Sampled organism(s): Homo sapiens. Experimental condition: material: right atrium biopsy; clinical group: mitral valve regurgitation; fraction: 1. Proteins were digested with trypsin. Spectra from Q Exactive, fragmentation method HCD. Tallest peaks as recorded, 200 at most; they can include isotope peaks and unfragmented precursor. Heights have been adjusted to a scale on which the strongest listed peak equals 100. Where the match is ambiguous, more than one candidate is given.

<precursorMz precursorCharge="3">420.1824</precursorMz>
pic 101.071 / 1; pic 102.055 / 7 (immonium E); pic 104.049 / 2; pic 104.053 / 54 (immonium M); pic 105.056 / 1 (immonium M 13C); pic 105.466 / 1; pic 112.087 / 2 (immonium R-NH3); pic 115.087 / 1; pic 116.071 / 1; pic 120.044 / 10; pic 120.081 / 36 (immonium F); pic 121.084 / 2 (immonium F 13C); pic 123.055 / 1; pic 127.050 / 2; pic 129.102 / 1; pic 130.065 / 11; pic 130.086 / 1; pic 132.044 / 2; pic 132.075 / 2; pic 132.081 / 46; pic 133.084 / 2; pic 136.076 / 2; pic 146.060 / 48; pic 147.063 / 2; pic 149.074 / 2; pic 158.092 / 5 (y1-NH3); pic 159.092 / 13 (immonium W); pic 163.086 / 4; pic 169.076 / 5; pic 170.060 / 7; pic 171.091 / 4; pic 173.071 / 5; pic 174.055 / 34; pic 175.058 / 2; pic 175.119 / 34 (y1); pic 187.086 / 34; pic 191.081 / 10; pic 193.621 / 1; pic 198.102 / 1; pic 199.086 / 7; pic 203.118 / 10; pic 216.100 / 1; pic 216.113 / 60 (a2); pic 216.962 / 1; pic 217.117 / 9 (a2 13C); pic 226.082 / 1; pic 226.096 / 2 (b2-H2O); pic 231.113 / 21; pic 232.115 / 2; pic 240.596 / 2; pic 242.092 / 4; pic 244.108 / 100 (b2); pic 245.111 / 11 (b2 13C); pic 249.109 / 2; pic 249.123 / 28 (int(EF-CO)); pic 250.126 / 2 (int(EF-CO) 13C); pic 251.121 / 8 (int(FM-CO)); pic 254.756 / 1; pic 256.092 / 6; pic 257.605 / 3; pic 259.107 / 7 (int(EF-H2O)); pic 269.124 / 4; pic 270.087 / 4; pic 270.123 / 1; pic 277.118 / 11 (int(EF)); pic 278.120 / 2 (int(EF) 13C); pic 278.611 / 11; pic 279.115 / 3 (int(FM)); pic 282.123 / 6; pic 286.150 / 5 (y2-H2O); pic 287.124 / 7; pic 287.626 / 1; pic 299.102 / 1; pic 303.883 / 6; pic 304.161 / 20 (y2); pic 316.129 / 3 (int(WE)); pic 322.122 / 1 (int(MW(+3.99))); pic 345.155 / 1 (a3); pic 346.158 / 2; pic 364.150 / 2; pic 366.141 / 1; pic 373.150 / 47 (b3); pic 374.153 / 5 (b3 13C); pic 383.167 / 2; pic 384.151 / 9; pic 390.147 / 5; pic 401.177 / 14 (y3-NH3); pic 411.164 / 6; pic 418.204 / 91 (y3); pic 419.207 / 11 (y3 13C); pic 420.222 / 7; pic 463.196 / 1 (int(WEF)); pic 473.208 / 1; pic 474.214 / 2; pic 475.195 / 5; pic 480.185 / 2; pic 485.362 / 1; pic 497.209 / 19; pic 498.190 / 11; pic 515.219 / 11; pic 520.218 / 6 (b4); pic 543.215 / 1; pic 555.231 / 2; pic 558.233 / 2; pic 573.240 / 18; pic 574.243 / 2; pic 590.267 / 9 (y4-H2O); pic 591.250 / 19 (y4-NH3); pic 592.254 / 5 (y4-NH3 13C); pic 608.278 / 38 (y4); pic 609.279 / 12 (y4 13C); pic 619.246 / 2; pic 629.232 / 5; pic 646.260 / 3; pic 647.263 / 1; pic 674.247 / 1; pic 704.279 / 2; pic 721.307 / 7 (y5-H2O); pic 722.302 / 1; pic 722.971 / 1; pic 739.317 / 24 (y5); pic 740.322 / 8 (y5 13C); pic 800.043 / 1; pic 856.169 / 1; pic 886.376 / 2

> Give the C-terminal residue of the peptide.
R, arginine.

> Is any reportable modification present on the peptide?
Yes. On the peptide: oxidation to kynurenine on W6.

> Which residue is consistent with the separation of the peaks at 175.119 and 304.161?
A residue mass of 129.043, that of glutamate (E), matches the observed gap of 129.042.

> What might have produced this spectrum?
GWEFMW(+3.99)NER (confidence 90%)

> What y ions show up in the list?
y1, y2, y3, y4 and y5.